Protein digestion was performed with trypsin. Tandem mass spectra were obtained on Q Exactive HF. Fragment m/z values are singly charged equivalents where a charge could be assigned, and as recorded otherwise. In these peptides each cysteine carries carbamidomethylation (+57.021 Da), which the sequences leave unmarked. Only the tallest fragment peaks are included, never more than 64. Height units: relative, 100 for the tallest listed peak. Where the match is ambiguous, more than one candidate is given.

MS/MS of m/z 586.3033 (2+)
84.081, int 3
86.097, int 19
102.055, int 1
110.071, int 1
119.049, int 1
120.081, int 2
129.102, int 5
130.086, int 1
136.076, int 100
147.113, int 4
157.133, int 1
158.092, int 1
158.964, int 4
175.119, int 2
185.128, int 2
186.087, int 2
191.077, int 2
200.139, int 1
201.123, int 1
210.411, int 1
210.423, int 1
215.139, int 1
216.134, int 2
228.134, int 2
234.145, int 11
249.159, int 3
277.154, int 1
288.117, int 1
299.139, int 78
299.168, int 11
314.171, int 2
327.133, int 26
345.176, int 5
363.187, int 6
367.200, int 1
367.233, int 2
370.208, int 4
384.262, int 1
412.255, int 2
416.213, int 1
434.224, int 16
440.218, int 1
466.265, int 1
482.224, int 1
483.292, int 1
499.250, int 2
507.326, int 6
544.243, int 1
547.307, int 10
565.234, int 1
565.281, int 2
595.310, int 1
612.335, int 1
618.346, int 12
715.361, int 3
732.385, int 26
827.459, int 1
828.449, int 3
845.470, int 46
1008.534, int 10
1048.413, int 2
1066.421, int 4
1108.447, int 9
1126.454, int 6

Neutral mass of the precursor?
1170.592 Da, which is the difference m/z − 1.00728 multiplied by 2.

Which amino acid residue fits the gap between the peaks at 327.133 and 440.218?
The gap amounts to 113.085; the matching residue is leucine or isoleucine (L/I) at residue mass 113.084.

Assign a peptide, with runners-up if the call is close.
YYLNALAESK
Assignment confidence: 0.99

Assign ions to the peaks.
84.081 (immonium K-17), 86.097 (immonium L/I), 102.055 (immonium E), 129.102 (y1-18), 130.086 (y1-17), 136.076 (immonium Y), 147.113 (y1), 157.133 (int. AL-28), 158.092 (int. NA-28), 185.128 (int. AL), 186.087 (int. NA), 200.139 (int. LN-28), 216.134 (y2-18), 228.134 (int. LN), 234.145 (y2), 249.159 (int. YL-28), 277.154 (int. YL), 288.117 (int. AES), 299.139 (a2), 299.168 (int. LNA), 314.171 (int. LAE), 327.133 (b2), 345.176 (y3-18), 363.187 (y3), 370.208 (int. NALA), 412.255 (int. LNAL), 416.213 (y4-18), 434.224 (y4), 440.218 (b3), 547.307 (y5), 618.346 (y6), 715.361 (y7-17), 732.385 (y7), 827.459 (y8-18), 828.449 (y8-17), 845.470 (y8), 1008.534 (y9)